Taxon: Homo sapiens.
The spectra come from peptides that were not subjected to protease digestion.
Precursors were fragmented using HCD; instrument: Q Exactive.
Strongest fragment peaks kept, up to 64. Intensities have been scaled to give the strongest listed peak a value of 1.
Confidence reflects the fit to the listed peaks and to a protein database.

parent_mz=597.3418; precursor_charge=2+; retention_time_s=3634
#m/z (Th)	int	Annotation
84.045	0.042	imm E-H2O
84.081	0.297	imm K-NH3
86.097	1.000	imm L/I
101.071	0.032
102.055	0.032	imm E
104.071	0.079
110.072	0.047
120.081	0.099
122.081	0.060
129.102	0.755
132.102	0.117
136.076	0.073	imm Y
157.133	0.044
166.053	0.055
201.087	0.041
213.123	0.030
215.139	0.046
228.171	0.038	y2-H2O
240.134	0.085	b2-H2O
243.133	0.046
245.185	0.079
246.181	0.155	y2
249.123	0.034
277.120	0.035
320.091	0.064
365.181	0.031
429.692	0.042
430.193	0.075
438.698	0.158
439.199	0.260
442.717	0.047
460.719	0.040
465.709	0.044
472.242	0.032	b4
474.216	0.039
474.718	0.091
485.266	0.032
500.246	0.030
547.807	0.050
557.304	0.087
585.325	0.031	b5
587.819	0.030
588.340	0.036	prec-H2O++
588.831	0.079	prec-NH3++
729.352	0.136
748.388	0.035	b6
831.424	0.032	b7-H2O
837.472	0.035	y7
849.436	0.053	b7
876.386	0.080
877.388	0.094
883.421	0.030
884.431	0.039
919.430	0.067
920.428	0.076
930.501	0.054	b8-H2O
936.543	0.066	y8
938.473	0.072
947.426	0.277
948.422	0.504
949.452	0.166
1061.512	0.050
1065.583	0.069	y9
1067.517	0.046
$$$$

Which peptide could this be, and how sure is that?
KEVDIYTVKV
Probability correct: 99%

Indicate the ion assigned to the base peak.
That peak, m/z 86.097, is imm L/I: the immonium ion of leucine or isoleucine.

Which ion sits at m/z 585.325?
m/z 585.325 = b5; the first 5 residues (KEVDI), charge 1+.

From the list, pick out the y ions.
y2, y7, y8 and y9.